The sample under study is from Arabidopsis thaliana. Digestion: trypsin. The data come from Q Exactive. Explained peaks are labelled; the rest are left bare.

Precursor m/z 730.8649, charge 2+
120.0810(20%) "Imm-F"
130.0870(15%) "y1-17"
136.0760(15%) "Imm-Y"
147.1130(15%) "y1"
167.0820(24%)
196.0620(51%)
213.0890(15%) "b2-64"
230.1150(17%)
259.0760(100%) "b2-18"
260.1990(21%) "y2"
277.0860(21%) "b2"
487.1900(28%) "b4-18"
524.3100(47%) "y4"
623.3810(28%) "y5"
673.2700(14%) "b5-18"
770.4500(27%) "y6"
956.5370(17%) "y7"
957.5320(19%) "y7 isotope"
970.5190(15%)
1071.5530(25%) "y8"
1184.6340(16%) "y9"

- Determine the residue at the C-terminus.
  Lysine, written K.

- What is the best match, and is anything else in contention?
  EM(ox)LDWFVTYIK (99%)

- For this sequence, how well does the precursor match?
  Since the calculated m/z is 730.8601, the error works out to +6.5 ppm.

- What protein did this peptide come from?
  Dienelactone hydrolase domain-containing protein (At3g23600, A0A654FBX6), residues 229 to 239; the same sequence is also encoded elsewhere (other genes: 3).